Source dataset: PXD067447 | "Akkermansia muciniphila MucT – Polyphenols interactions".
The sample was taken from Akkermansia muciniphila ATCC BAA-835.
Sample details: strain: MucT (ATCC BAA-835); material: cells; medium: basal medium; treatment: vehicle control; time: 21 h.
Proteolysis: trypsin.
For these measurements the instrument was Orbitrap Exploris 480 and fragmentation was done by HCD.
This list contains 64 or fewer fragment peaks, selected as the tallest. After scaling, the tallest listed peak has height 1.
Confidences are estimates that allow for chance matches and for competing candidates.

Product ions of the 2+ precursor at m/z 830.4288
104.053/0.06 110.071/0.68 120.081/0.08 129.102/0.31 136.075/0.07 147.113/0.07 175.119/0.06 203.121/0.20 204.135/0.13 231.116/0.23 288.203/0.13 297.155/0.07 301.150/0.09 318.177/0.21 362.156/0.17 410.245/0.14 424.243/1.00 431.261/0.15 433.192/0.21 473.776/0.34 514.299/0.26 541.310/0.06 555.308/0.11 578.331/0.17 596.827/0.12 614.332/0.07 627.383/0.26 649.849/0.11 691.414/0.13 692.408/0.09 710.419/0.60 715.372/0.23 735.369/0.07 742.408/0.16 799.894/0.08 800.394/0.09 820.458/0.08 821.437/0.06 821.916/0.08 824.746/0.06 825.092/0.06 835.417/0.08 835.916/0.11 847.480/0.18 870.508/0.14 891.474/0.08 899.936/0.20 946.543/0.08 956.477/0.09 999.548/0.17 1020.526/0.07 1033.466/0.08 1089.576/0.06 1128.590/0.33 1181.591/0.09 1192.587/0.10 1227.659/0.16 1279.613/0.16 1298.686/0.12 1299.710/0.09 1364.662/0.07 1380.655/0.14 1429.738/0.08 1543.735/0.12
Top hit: MVMAVEEKDLPELR (99%)
Calculated monoisotopic mass: 1658.8372 Da | Backbone bonds with an ion: 11 of 13 | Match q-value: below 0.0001 | Residues whose order the peaks leave open: M1-V2, P11-E12
Peak annotations: 175.12 is y1+ +R, 288.20 is y2+ +L, 514.30 is y4+ +PE, 627.38 is y5+ +L, 742.41 is y6+ +D, 870.51 is y7+ +K, 999.55 is y8+ +E, 1128.59 is y9+ +E, 1227.66 is y10+ +V, 614.33 is y10++, 1298.69 is y11+ +A, 649.85 is y11++, 1429.74 is y12+ +M, 715.37 is y12++, 231.12 is b2+ +MV, 362.16 is b3+ +M, 433.19 is b4+ +A, 1033.47 is b9+, 203.12 is a2+, 821.92 is precursor-NH3++, 104.05 is Imm-M